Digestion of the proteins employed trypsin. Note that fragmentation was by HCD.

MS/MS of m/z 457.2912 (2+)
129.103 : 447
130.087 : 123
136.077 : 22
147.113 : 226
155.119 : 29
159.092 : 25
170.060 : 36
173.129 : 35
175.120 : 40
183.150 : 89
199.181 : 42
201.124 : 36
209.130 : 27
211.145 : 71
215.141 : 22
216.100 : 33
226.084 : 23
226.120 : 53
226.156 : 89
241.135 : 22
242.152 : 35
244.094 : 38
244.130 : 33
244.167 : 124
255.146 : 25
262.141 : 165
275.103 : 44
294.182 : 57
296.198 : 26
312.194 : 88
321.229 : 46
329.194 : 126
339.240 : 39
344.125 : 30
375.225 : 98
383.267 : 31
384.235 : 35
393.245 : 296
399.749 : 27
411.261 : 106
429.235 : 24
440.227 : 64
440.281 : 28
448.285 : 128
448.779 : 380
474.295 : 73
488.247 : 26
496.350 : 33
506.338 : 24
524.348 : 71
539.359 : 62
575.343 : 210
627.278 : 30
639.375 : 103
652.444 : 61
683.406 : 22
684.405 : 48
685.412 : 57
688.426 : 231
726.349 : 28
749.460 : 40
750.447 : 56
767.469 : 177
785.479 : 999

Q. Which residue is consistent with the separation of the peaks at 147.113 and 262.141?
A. They sit 115.028 apart, and that matches asparagine (N) with deamidation (residue mass 115.027).

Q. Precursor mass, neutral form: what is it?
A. 912.568 Da; that is (m/z − 1.00728) times 2.

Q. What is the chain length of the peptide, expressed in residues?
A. It contains 8 residues.

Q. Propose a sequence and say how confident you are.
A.
  KPLTVLN(deam)K (secure, 99%)

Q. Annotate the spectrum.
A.
y1+ +K: 147.113
y2+ +N(deam): 262.141
y3+ +L: 375.225
y4+ +V: 474.295
y5+ +T: 575.343
y6+ +L: 688.426
y7+ +P: 785.479
y7++: 393.245
b2+ +KP: 226.156
b3+ +L: 339.240
b5+ +TV: 539.359
b6+ +L: 652.444
b7+ +N(deam): 767.469
b7++: 384.235
y1-H2O+: 129.103
y1-NH3+: 130.087
y2-H2O+: 244.130
b2-NH3+: 209.130
b3-H2O+: 321.229
b7-H2O+: 749.460
b7-NH3+: 750.447
precursor-H2O++: 448.285
precursor-NH3++: 448.779
int(TV-CO): 173.129
int(PL-CO): 183.150
int(TV): 201.124
int(PL): 211.145
int(LT): 215.141
int(PLT-H2O): 294.182
int(PLT): 312.194
int(PLTV): 411.261
int(TVLN(deam)): 429.235
int(PLTVL): 524.348
int(PLTVLN(deam)): 639.375

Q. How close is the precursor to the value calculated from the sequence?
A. Against the calculated m/z of 457.2895, the error is +3.7 ppm.

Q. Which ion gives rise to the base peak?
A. Assignment for m/z 785.479: y7+, i.e. the last 7 residues (PLTVLNK), charge 1+.

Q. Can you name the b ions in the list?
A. b2, b3, b5, b6 and b7.

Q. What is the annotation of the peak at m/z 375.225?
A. The peak at m/z 375.225 comes from y3+, that is, the last 3 residues (LNK), charge 1+.